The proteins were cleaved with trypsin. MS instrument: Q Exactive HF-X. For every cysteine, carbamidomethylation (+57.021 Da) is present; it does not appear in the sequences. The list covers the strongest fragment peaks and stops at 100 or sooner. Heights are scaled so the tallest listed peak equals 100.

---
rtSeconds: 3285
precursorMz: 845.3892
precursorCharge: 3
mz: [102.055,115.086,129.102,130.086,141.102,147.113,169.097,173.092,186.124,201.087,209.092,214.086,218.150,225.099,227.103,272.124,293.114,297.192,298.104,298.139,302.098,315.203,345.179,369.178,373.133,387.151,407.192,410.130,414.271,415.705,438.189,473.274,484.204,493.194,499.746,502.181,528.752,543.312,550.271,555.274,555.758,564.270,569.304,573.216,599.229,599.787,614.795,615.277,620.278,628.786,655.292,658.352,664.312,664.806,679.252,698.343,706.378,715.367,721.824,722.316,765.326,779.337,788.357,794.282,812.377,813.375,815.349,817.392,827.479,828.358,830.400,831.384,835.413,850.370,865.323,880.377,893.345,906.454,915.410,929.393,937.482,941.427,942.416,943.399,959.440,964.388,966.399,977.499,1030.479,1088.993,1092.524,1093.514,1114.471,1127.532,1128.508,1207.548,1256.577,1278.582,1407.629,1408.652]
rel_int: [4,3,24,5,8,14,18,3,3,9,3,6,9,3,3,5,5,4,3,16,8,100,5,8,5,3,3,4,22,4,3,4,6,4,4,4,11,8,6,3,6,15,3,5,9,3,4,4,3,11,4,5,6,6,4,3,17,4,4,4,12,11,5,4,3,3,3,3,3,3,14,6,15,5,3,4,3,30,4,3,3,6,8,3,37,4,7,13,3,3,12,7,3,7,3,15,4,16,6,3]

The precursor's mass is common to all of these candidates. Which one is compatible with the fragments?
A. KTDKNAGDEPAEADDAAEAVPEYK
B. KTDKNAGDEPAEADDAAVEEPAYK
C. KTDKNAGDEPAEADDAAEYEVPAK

C

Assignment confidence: 0.99
Fragment matches: 147.11 y1 +K | 218.15 y2 +A | 315.20 y3 +P | 414.27 y4 +V | 543.31 y5 +E | 706.38 y6 +Y | 835.41 y7 +E | 906.45 y8 +A | 977.50 y9 +A | 1092.52 y10 +D | 1207.55 y11 +D | 1278.58 y12 +A | 1407.63 y13 +E | 788.36 y15++ +PA | 345.18 b3 +KTD | 173.09 b3++ | 473.27 b4 +K | 658.35 b6 +NA | 715.37 b7 +G | 830.40 b8 +D | 415.71 b8++ | 959.44 b9 +E | 528.75 b10++ +P | 1127.53 b11 +A | 564.27 b11++ | 1256.58 b12 +E | 628.79 b12++ | 664.31 b13++ +A | 721.82 b14++ +D | 779.34 b15++ +D | 850.37 b17++ +AA | 129.10 y1-H2O | 130.09 y1-NH3 | 297.19 y3-H2O | 569.30 b5-H2O | 698.34 b7-NH3 | 813.38 b8-NH3 | 407.19 b8-NH3++ | 941.43 b9-H2O | 942.42 b9-NH3 | 555.76 b11-NH3++ | 620.28 b12-NH3++ | 141.10 internal-PA-CO | 169.10 internal-PA | 201.09 internal-AE | 209.09 internal-EP-H2O | 227.10 internal-EP | 272.12 internal-AEA | 293.11 internal-EY | 298.14 internal-EPA | 302.10 internal-GDE | 369.18 internal-PAEA | 373.13 internal-AGDE | 387.15 internal-AEAD | 484.20 internal-PAEAD | 493.19 internal-AEYE | 599.23 internal-PAEADD | 102.06 imm(E)